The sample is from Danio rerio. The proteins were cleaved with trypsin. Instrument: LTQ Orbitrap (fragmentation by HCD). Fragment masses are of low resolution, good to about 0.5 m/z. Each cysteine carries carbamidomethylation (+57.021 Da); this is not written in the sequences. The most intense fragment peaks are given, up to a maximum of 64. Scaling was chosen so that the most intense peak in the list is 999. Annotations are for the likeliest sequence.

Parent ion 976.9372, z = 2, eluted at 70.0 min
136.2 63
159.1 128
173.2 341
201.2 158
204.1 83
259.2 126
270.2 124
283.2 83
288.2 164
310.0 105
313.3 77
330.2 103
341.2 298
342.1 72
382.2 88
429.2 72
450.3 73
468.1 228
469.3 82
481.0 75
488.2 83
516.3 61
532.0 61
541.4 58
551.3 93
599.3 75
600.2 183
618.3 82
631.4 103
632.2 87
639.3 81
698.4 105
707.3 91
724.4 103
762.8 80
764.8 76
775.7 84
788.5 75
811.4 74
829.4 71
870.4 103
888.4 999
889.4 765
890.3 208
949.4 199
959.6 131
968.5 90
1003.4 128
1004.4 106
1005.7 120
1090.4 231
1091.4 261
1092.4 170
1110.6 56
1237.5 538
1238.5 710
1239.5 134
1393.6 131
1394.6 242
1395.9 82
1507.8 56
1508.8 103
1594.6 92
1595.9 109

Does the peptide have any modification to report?
The answer is no.

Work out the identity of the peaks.
468.1 [y4] | 631.4 [y5] | 888.4 [y7] | 1003.4 [y8] | 1090.4 [y9] | 1237.5 [y10] | 1393.6 [y12] | 1507.8 [y13] | 1594.6 [y14] | 201.2 [b2] | 288.2 [b3] | 450.3 [y4-H2O] | 870.4 [y7-H2O] | 270.2 [b3-H2O] | 341.2 [b4-H2O] | 429.2 [b5-NH3] | 599.3 [b7-H2O] | 600.2 [b7-NH3] | 698.4 [b8-H2O] | 173.2 [a2] | 136.2 [immonium Y] | 469.3 [y4 isotope]

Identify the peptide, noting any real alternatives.
SISASNGVFSDPCYGTYK, 99%

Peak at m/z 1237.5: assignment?
The signal at m/z 1237.5 corresponds to y10, namely the last 10 residues (FSDPCYGTYK), charge 1+.

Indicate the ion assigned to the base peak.
m/z 888.4 = y7; the last 7 residues (PCYGTYK), charge 1+.

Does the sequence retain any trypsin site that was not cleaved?
No.

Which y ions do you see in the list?
y4, y5, y7, y8, y9, y10, y12, y13 and y14.